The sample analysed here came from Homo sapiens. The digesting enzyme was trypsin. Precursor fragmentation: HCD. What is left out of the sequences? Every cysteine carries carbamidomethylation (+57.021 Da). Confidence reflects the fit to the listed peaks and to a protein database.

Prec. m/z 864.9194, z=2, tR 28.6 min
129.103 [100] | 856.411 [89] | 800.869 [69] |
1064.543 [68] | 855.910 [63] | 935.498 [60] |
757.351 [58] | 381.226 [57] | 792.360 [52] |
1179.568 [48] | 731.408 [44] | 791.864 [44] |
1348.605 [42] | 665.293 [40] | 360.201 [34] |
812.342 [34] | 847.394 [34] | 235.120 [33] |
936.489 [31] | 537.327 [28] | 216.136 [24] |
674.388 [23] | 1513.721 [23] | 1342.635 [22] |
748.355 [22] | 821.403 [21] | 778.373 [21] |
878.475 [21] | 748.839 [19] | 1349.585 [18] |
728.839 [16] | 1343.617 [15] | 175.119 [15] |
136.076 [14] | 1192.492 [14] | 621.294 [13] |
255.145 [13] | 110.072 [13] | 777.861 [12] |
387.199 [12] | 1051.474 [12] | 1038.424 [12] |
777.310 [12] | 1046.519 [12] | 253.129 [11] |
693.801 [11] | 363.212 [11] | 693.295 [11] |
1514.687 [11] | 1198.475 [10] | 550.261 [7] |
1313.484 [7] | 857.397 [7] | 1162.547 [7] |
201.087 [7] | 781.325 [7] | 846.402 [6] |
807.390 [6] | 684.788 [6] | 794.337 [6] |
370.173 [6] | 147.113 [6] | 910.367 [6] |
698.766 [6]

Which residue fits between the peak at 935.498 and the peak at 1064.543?
Here the gap is 129.045, a match for glutamate (E) with its residue mass of 129.043.

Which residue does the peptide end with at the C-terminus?
K, that is, lysine.

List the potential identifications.
#1 SKGNYDEGFGHRPHK [99%]

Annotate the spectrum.
110.072 imm. H; 129.103 y1-H2O+; 136.076 imm. Y; 147.113 y1+; 216.136 b2+; 235.120 internal PH; 255.145 b3-H2O+; 363.212 y3-H2O+; 370.173 b4-NH3+; 381.226 y3+; 387.199 b4+; 537.327 y4+; 550.261 b5+; 665.293 b6+; 674.388 y5+; 728.839 y12++; 731.408 y6+; 748.355 y13-H2O++; 748.839 y13-NH3++; 757.351 y13++; 777.310 b7-NH3+; 791.864 b14++; 792.360 b14++ isotope; 794.337 b7+; 821.403 y14++; 855.910 precursor-H2O++; 856.411 precursor-NH3++; 878.475 y7+; 935.498 y8+; 1038.424 b10-NH3+; 1064.543 y9+; 1162.547 y10-NH3+; 1179.568 y10+; 1192.492 b11+; 1342.635 y11+; 1348.605 b12+